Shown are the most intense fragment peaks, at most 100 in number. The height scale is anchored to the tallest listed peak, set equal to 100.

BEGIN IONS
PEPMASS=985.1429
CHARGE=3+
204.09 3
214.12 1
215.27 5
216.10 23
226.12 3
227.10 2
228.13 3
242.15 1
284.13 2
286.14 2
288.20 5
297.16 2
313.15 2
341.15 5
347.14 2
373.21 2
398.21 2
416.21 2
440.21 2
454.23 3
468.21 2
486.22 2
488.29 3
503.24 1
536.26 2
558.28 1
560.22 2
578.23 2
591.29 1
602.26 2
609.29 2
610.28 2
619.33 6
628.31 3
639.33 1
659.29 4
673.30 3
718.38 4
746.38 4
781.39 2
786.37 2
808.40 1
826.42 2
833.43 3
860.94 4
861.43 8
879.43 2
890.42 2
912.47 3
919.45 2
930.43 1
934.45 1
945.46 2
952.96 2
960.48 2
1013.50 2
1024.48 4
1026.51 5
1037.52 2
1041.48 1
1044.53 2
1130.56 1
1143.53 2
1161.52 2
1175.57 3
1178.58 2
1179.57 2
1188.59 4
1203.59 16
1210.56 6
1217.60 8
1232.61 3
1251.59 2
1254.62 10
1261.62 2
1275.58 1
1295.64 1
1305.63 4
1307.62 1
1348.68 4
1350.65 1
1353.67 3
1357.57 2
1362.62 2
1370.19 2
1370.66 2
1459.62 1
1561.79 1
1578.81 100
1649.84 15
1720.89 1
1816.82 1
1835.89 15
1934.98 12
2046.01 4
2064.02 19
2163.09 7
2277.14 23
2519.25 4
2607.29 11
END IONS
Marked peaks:
- 288.20: y2 +IR
- 488.29: y4 +AE
- 619.33: y5 +M
- 718.38: y6 +V
- 912.47: y7 +H[Carbamidomethyl]
- 1026.51: y8 +N
- 1254.62: y10 +DL
- 1353.67: y11 +V
- 1578.81: y13 +PQ
- 1649.84: y14 +A
- 1720.89: y15 +A
- 860.94: y15^2
- 1835.89: y16 +D
- 1934.98: y17 +V
- 2064.02: y18 +E
- 2163.09: y19 +V
- 2277.14: y20 +N
- 1188.59: y21^2 +V
- 2607.29: y24 +SGS
- 216.10: b2 +SQ
- 347.14: b3 +M
- 578.23: b6 +SGS
- 890.42: b9 +VNV
- 1561.79: y13-NH3
- 781.39: y13-NH3^2
- 2046.01: y18-H2O
- 1130.56: y20-NH3^2
- 1295.64: y24-NH3^2
- 560.22: b6-H2O
- 659.29: b7-H2O
- 214.12: VN internal
- 226.12: PQ internal
- 228.13: QV internal
- 297.16: APQ internal
- 440.21: PQVD internal
Rank 1: SQMSGSVNVEVDAAPQVDLNH[Carbamidomethyl]VMAEIR - 90%
Mods: carbamidomethylation on H21
Error: -0.0 ppm
Cleavages seen: 19 of 26
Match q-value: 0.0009
Protein match: Keratin 15 (krt15, B0UYS0)
Observed mass: 2952.407 Da

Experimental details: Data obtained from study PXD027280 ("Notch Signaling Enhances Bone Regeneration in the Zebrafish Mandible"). Origin (species): Danio rerio. Sample details: material: regenerating mandible tissue. Proteins were cut into peptides with trypsin. The peptides were measured on Q Exactive HF. Charge deconvolution was applied to those fragments whose charge was readable.